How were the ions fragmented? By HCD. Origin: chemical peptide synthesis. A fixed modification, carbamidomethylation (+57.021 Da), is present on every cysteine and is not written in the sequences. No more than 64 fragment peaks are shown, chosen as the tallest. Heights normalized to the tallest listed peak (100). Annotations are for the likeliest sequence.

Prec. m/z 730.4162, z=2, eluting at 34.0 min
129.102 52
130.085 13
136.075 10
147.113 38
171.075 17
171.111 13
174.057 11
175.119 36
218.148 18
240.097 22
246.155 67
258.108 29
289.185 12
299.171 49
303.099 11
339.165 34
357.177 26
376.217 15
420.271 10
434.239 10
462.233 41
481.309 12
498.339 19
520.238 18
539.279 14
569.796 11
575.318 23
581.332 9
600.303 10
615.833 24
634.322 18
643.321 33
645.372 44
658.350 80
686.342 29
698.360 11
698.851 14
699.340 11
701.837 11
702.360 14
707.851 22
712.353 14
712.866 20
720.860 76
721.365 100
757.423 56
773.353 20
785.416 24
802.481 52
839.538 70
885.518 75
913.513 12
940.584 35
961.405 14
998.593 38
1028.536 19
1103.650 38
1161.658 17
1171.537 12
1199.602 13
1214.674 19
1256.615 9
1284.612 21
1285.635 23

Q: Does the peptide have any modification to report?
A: Modifications to report: none.

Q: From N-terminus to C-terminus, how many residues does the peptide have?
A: Peptide length = 13 residues.

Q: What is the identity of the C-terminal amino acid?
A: It is arginine (R).

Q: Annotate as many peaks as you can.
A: y1+ = 175.119 | y2+ = 246.155 | y6+ = 658.350 | y7+ = 757.423 | y8+ = 885.518 | y10+ = 1161.658 | y10++ = 581.332 | b2+ = 171.111 | b3+ = 299.171 | b4+ = 462.233 | b5+ = 575.318 | b7+ = 802.481 | b9+ = 998.593 | b11+ = 1214.674 | a4+ = 434.239 | Y immonium = 136.075

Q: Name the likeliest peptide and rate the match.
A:
#1 GIQYIKVPVTDAR 99%